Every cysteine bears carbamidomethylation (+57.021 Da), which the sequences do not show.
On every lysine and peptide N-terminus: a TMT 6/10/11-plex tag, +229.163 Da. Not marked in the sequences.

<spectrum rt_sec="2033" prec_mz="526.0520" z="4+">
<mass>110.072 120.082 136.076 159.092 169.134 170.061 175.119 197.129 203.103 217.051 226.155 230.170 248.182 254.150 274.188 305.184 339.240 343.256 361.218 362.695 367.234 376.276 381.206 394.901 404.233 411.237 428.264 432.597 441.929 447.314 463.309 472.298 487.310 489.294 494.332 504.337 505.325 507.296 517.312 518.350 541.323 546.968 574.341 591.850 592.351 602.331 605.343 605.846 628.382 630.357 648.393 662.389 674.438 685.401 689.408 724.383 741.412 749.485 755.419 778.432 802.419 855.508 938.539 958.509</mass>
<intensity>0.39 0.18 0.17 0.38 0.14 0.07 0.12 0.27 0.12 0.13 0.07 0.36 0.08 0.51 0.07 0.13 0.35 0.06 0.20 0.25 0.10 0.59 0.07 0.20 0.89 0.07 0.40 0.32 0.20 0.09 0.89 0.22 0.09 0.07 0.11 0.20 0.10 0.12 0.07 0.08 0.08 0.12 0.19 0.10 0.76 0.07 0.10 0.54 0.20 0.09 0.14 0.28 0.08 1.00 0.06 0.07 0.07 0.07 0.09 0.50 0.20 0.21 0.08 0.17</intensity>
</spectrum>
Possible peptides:
1. LEHDKEIWESK, probability 0.99
Chemical formula: C87[13C]12H156N19[15N]3O27 | Mass error: -1.7 ppm | Intensity explained: 53% | Backbone bonds with an ion: 10 of 10 | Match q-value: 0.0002 | Source protein: Golgin B1 (Golgb1, G3V6A8) | Residues the ladder does not order: none
Assignments: {"y1 +K": 376.276, "y2 +S": 463.309, "y3 +E": 592.351, "y4 +W": 778.432, "y7^2 +KEI": 689.408, "b1 +L": 343.256, "b2 +E": 472.298, "b3^2 +H": 305.184, "b4 +D": 724.383, "b4^2": 362.695, "b5^2 +K": 541.323, "b5^3": 361.218, "b6^2 +E": 605.846, "b6^3": 404.233, "b7^2 +I": 662.389, "b7^3": 441.929, "b8^2 +W": 755.419, "b9^3 +E": 546.968, "y3-18": 574.341, "y4-17^2": 381.206, "int KE": 487.310, "int DKE": 602.331, "immonium H": 110.072, "immonium W": 159.092, "intact tag": 230.170}

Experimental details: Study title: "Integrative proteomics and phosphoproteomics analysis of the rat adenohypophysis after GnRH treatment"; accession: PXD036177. Source organism: Rattus norvegicus. The sample: material: adenohypophysis; multiplexed conditions: negative control and GnRH (gonadorelin) treated. Digestion enzyme: trypsin. Precursors were fragmented using HCD; instrument: Q Exactive HF.